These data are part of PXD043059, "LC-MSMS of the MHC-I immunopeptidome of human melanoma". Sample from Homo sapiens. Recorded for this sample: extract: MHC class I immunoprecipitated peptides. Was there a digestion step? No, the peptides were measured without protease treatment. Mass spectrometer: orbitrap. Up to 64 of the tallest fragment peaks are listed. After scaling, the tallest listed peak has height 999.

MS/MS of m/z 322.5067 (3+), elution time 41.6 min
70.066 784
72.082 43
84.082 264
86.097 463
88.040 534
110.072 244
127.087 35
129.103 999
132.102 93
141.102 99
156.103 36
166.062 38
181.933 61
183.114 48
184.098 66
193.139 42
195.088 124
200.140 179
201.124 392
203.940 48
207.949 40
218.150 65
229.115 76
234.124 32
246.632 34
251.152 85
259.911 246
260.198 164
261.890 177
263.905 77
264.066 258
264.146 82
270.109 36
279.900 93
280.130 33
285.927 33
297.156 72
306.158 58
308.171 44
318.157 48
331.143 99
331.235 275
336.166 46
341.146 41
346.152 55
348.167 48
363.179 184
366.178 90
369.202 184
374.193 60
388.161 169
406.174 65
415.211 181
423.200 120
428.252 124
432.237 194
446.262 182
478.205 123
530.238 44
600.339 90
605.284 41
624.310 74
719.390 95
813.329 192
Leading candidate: DIHGPDAKL (0.90); DIHGPEGKL (0.10)
Different peptides fit this precursor.
Elemental formula: C42H68N12O14; Calculated mass: 964.4978 Da; Bonds covered: 7 of 8; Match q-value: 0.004; Taxon: Homo sapiens; Precursor neutral mass: 964.498 Da
Annotated peaks under the best match:
70.07,immonium P
88.04,a1
86.10,immonium L/I
201.12,a2
331.24,y3
84.08,immonium K-NH3
110.07,immonium H
369.20,y7²⁺
446.26,y4
200.14,internal-AK
260.20,y2
195.09,internal-HG
428.25,y4-H2O
423.20,b4
719.39,y7-H2O
132.10,y1
600.34,y6
366.18,b3
251.15,internal-IH
348.17,b3-H2O
308.17,internal-IHG
341.15,internal-GPDA
270.11,internal-GPD